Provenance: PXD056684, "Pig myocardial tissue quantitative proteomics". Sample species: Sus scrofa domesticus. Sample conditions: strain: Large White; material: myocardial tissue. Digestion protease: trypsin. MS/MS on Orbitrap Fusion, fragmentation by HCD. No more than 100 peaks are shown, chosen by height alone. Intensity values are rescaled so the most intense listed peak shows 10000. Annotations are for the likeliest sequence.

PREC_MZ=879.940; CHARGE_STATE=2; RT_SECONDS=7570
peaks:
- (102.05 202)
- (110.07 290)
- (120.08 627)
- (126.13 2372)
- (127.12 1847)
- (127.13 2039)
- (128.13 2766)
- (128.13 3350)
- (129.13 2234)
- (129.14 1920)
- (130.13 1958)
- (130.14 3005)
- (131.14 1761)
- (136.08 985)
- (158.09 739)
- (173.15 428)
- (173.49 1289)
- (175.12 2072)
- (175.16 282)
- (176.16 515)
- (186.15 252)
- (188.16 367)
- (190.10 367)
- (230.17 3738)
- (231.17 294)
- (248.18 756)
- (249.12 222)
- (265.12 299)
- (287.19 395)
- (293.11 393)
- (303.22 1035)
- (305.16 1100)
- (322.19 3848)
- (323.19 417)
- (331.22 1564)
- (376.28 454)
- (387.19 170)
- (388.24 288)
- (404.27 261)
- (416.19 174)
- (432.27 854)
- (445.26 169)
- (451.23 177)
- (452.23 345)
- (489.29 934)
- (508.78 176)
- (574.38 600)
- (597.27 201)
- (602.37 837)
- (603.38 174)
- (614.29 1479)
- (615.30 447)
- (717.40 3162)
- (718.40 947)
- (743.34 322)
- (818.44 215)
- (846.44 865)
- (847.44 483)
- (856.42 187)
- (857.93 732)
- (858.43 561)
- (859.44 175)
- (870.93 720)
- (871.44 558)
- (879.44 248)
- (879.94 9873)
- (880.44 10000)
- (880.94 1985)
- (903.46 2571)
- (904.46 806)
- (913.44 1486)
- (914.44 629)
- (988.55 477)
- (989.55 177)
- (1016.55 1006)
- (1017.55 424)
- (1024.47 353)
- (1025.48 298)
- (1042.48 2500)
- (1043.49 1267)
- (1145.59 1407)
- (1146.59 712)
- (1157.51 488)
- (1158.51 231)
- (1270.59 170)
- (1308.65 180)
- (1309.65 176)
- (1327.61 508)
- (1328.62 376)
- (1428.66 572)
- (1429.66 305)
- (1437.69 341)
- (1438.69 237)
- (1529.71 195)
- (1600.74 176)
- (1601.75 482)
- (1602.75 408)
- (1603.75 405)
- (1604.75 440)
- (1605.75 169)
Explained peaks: 102.05 [imm. E] | 120.08 [imm. F] | 126.13 [reporter] | 127.12 [reporter] | 127.13 [reporter] | 128.13 [reporter] | 128.13 [reporter] | 129.13 [reporter] | 129.14 [reporter] | 130.13 [reporter] | 130.14 [reporter] | 131.14 [reporter] | 136.08 [imm. Y] | 158.09 [y1-NH3] | 175.12 [y1] | 230.17 [tag ion] | 231.17 [tag ion isotope] | 265.12 [int. EY-CO] | 293.11 [int. EY] | 303.22 [a1] | 305.16 [y2-NH3] | 322.19 [y2] | 323.19 [y2 isotope] | 331.22 [b1] | 387.19 [int. TGLD] | 404.27 [a2] | 432.27 [b2] | 451.23 [y3] | 489.29 [b3] | 574.38 [a4] | 597.27 [y4-NH3] | 602.37 [b4] | 603.38 [b4 isotope] | 614.29 [y4] | 615.30 [y4 isotope] | 717.40 [b5] | 718.40 [b5 isotope] | 743.34 [y5] | 818.44 [a6] | 846.44 [b6] | 847.44 [b6 isotope] | 856.42 [y6] | 870.93 [precursor-H2O++] | 871.44 [precursor-H2O++ isotope] | 879.94 [precursor++] | 880.44 [precursor++ isotope] | 880.94 [precursor++ 2nd isotope] | 903.46 [b7] | 904.46 [b7 isotope] | 913.44 [y7] | 914.44 [y7 isotope] | 988.55 [a8] | 989.55 [a8 isotope] | 1016.55 [b8] | 1017.55 [b8 isotope] | 1024.47 [y8-H2O] | 1025.48 [y8-H2O isotope] | 1042.48 [y8] | 1043.49 [y8 isotope] | 1145.59 [b9] | 1146.59 [b9 isotope] | 1157.51 [y9] | 1158.51 [y9 isotope] | 1270.59 [y10] | 1308.65 [b10] | 1309.65 [b10 isotope] | 1327.61 [y11] | 1328.62 [y11 isotope] | 1428.66 [y12] | 1429.66 [y12 isotope] | 1437.69 [b11] | 1438.69 [b11 isotope]
Top candidate: [+229.1629]-TTGLDEGIEYEFR
Est. probability: 0.99
Modifications: a TMT 6/10/11-plex tag on the N-terminus; Formula: C75[13C]4H120N17[15N]O27; Matched intensity: 90%; Bond coverage: 12 of 12; Residues the ladder does not order: none